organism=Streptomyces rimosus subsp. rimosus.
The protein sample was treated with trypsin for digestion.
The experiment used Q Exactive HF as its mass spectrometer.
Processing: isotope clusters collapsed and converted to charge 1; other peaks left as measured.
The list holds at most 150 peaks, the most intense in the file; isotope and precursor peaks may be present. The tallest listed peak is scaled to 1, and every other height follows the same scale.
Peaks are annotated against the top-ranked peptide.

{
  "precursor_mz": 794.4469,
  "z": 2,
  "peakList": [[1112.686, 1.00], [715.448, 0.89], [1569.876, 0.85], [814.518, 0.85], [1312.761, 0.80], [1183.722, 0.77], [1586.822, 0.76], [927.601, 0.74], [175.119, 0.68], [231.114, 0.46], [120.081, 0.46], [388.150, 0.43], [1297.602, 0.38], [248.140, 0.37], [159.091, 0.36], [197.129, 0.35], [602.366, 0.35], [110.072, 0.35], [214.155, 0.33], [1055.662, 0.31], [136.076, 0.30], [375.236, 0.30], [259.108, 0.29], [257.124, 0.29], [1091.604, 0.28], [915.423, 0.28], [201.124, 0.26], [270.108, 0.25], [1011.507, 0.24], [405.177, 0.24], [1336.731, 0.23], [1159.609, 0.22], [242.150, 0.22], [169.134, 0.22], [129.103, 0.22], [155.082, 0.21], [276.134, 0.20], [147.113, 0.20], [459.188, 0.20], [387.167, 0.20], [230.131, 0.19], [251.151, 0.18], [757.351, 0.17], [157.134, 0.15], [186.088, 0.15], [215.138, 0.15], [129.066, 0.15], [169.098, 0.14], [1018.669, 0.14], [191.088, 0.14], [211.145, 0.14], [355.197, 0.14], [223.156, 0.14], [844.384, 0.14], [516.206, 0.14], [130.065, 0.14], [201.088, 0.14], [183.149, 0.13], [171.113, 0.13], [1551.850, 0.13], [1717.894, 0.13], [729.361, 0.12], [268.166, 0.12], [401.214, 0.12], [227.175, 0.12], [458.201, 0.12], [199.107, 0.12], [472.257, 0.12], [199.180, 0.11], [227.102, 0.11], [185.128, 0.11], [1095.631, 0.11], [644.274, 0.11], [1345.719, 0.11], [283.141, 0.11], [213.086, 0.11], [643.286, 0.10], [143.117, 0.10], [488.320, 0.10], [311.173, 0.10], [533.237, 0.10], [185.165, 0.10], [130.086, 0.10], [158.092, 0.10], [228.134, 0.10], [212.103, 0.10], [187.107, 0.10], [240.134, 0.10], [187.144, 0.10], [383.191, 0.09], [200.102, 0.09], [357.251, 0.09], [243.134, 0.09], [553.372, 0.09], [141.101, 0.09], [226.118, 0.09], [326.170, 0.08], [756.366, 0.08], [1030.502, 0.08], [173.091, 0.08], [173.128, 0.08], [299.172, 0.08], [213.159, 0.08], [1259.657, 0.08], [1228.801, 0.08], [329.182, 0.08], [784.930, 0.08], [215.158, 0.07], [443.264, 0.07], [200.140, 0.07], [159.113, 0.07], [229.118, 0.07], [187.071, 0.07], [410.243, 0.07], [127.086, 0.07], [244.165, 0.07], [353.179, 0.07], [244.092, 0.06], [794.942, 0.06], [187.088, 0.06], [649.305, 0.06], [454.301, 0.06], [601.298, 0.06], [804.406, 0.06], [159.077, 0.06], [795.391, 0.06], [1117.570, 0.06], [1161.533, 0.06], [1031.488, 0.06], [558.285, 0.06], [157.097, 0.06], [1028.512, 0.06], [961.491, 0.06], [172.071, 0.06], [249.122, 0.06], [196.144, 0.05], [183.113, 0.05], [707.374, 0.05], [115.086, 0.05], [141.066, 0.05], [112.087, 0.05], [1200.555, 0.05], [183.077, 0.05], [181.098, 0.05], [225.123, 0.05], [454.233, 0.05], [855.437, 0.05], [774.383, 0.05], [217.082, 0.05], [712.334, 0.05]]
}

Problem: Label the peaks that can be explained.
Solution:
y1+	175.119
y3+	375.236
y4+	488.320
y5+	602.366
y6+	715.448
y7+	814.518
y8+	927.601
y9+	1055.662
y10+	1112.686
y11+	1183.722
y12+	1312.761
b2+	276.134
b3+	405.177
b5+	533.237
b7+	774.383
y1-NH3+	158.092
b2-NH3+	259.108
b3-H2O+	387.167
b3-NH3+	388.150
b4-H2O+	458.201
b4-NH3+	459.188
b5-NH3+	516.206
b6-H2O+	643.286
b6-NH3+	644.274
b7-H2O+	756.366
b7-NH3+	757.351
b8-H2O+	855.437
a2+	248.140
AG internal	129.066
EA-CO internal	173.091
IS-CO internal	173.128
EA-H2O internal	183.077
IS-H2O internal	183.113
LV-CO internal	185.165
GQ internal	186.088
LN-CO internal	200.140
EA internal	201.088
IS internal	201.124
LV internal	213.159
QL-CO internal	214.155
LN internal	228.134
QL internal	242.150
AGQ internal	257.124
GQL internal	299.172
QLVL internal	454.301
immonium R-NH3	112.087
immonium F	120.081
QL-CO internal iso1	215.158

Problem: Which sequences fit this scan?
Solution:
1) QFEAGQLVLNISLR 99%